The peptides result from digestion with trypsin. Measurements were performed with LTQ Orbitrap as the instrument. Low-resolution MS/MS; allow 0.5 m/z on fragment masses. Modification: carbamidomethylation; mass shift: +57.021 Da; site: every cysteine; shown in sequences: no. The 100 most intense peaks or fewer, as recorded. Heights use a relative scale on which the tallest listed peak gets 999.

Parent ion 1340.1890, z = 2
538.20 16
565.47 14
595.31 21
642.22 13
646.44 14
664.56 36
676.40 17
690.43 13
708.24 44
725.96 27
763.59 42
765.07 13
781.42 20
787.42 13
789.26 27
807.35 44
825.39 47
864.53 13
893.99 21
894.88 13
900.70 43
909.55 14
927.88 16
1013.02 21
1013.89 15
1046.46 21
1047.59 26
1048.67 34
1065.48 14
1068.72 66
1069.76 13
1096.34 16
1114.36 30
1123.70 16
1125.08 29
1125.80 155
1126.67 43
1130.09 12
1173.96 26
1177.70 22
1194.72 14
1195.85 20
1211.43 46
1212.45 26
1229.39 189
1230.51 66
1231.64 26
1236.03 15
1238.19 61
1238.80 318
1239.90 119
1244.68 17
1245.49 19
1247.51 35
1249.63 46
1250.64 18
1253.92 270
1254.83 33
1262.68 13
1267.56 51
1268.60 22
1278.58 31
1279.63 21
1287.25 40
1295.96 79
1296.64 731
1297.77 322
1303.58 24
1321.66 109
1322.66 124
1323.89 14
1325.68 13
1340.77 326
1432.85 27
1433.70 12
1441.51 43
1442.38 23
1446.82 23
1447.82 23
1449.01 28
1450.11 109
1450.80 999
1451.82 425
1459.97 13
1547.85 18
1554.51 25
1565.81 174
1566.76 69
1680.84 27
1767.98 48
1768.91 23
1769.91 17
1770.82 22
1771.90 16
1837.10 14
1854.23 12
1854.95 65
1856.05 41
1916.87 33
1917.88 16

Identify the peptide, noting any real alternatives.
VSFSYAGLSSDDPDLGPAHVVTVIAR[+6.0201]
Confidence: confident, 99%

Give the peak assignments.
664.56 (y6) | 725.96 (y14++) | 763.59 (y7) | 807.35 (b8-H2O) | 825.39 (b8) | 900.70 (y8) | 1013.02 (y20++) | 1048.67 (y21++) | 1068.72 (y10) | 1069.76 (y10 13C) | 1114.36 (b11) | 1125.80 (y11) | 1126.67 (y11 13C) | 1211.43 (b12-H2O) | 1212.45 (b12-H2O 13C) | 1229.39 (b12) | 1230.51 (b12 13C) | 1238.80 (y12) | 1239.90 (y12 13C) | 1432.85 (y14-H2O) | 1433.70 (y14-H2O 13C) | 1441.51 (b14) | 1442.38 (b14 13C) | 1450.80 (y14) | 1451.82 (y14 13C) | 1554.51 (b15) | 1565.81 (y15) | 1566.76 (y15 13C) | 1767.98 (y17) | 1768.91 (y17 13C) | 1854.95 (y18) | 1856.05 (y18 13C) | 1916.87 (b19) | 1917.88 (b19 13C)

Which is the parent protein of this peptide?
Transmembrane protein 43 (Tmem43, Q9DBS1), residues 241 to 266.

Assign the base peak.
mz=1450.80; ion=y14; description=the last 14 residues (PDLGPAHVVTVIAR), charge 1+

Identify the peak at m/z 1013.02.
The identity of the m/z 1013.02 peak is y20++: the last 20 residues (GLSSDDPDLGPAHVVTVIAR), charge 2+.